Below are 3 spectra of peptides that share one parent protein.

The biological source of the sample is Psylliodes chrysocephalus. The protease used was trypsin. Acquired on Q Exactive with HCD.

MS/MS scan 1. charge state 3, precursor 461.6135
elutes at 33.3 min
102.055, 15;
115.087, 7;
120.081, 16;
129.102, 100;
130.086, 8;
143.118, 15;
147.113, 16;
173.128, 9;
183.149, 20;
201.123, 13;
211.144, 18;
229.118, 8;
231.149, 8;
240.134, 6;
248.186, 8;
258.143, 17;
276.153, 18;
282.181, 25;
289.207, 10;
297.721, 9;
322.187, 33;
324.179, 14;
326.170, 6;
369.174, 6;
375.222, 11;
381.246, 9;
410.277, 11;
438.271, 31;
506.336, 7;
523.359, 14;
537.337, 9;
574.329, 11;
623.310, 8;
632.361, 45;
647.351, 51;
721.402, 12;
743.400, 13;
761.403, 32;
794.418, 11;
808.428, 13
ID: IKPLAVEGLSVEK (confidence 98%)
Peak labels:
102.055, 15 = immonium E;
115.087, 7 = ?;
120.081, 16 = ?;
129.102, 100 = y1-H2O;
130.086, 8 = y1-NH3;
143.118, 15 = ?;
147.113, 16 = y1;
173.128, 9 = ?;
183.149, 20 = ?;
201.123, 13 = ?;
211.144, 18 = ?;
229.118, 8 = ?;
231.149, 8 = ?;
240.134, 6 = ?;
248.186, 8 = ?;
258.143, 17 = y2-H2O;
276.153, 18 = y2;
282.181, 25 = int. PLA;
289.207, 10 = ?;
297.721, 9 = ?;
322.187, 33 = ?;
324.179, 14 = ?;
326.170, 6 = ?;
369.174, 6 = ?;
375.222, 11 = y3;
381.246, 9 = ?;
410.277, 11 = int. KPLA;
438.271, 31 = ?;
506.336, 7 = b5-NH3;
523.359, 14 = b5;
537.337, 9 = ?;
574.329, 11 = ?;
623.310, 8 = ?;
632.361, 45 = y6;
647.351, 51 = ?;
721.402, 12 = ?;
743.400, 13 = ?;
761.403, 32 = y7;
794.418, 11 = ?;
808.428, 13 = ?

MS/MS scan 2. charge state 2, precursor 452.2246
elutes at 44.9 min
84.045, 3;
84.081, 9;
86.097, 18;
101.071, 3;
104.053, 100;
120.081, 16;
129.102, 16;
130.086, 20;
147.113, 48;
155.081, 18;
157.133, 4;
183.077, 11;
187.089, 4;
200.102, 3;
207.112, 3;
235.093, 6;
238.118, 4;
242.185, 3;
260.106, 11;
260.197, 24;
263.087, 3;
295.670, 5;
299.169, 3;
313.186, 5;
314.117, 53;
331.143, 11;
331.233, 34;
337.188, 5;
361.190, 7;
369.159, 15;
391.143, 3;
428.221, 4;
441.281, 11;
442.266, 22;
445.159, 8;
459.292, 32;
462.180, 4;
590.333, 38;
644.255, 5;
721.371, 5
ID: [Gln->pyro-Glu]-QAMMQALK (confidence 99%)
Peak labels:
84.045, 3 = a1;
84.081, 9 = immonium K-NH3;
86.097, 18 = immonium L/I;
101.071, 3 = immonium Q;
104.053, 100 = immonium M;
120.081, 16 = ?;
129.102, 16 = y1-H2O;
130.086, 20 = y1-NH3;
147.113, 48 = y1;
155.081, 18 = a2;
157.133, 4 = ?;
183.077, 11 = b2;
187.089, 4 = ?;
200.102, 3 = int. QA;
207.112, 3 = ?;
235.093, 6 = int. MM-CO;
238.118, 4 = ?;
242.185, 3 = y2-H2O;
260.106, 11 = int. MQ;
260.197, 24 = y2;
263.087, 3 = int. MM;
295.670, 5 = y5++;
299.169, 3 = ?;
313.186, 5 = int. QAL;
314.117, 53 = b3;
331.143, 11 = int. MQA;
331.233, 34 = y3;
337.188, 5 = ?;
361.190, 7 = y6++;
369.159, 15 = ?;
391.143, 3 = ?;
428.221, 4 = ?;
441.281, 11 = y4-H2O;
442.266, 22 = y4-NH3;
445.159, 8 = b4;
459.292, 32 = y4;
462.180, 4 = int. AMMQ;
590.333, 38 = y5;
644.255, 5 = b6;
721.371, 5 = y6

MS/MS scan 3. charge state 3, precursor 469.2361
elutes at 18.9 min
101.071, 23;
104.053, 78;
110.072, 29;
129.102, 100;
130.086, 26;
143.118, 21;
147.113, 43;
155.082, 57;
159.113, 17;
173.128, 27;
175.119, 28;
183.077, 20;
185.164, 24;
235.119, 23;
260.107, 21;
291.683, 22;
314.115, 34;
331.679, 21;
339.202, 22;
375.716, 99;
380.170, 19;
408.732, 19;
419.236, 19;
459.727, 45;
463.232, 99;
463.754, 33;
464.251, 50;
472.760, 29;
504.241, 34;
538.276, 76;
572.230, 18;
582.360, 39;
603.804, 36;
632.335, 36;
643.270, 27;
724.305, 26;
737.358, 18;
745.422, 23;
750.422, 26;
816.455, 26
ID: QAMMQALKDQNK (confidence 99%)
Peak labels:
101.071, 23 = a1;
104.053, 78 = immonium M;
110.072, 29 = ?;
129.102, 100 = y1-H2O;
130.086, 26 = y1-NH3;
143.118, 21 = ?;
147.113, 43 = y1;
155.082, 57 = ?;
159.113, 17 = ?;
173.128, 27 = ?;
175.119, 28 = ?;
183.077, 20 = b2-NH3;
185.164, 24 = ?;
235.119, 23 = ?;
260.107, 21 = int. MQ;
291.683, 22 = ?;
314.115, 34 = b3-NH3;
331.679, 21 = ?;
339.202, 22 = ?;
375.716, 99 = ?;
380.170, 19 = ?;
408.732, 19 = y7++;
419.236, 19 = ?;
459.727, 45 = ?;
463.232, 99 = precursor-H2O+++;
463.754, 33 = y8-H2O++;
464.251, 50 = y8-NH3++;
472.760, 29 = y8++;
504.241, 34 = y4;
538.276, 76 = y9++;
572.230, 18 = b5-H2O;
582.360, 39 = ?;
603.804, 36 = y10++;
632.335, 36 = y5;
643.270, 27 = b6-H2O;
724.305, 26 = ?;
737.358, 18 = ?;
745.422, 23 = y6;
750.422, 26 = ?;
816.455, 26 = y7

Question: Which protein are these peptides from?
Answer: Troponin T (PSYICH_LOCUS3557, A0A9P0CMD6).

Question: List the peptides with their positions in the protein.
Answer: QAMMQALK (131-138), QAMMQALKDQNK (131-142), IKPLAVEGLSVEK (185-197).

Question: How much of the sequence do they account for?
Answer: Covered residues: 25/383 (7%).